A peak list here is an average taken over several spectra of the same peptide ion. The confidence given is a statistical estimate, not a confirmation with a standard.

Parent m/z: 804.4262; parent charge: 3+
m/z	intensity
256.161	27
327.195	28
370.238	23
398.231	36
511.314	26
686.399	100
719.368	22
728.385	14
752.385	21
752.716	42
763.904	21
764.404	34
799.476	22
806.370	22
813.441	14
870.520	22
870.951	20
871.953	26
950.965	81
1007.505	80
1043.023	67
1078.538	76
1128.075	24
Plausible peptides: {"GVVAALC(cam)DVATHSPYAIPIDTIK": "99%"}
Chemical formula: C108H175N27O33S
Matched intensity: 94%
Bond coverage: 12 of 22
Annotation:
256.161	27	b3
327.195	28	b4
370.238	23	a5
398.231	36	b5
511.314	26	b6
686.399	100	y6
719.368	22	y20^3+
728.385	14	y13^2+
752.385	21	y21^3+
752.716	42	y21^3+ isotope
763.904	21	y14^2+
764.404	34	y14^2+ isotope
799.476	22	y7
806.370	22	unassigned
813.441	14	y15^2+
870.520	22	y8
870.951	20	y16^2+
871.953	26	unassigned
950.965	81	y17^2+
1007.505	80	y18^2+
1043.023	67	y19^2+
1078.538	76	y20^2+
1128.075	24	y21^2+

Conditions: The sample originates from Zea mays. Fragmentation: CID.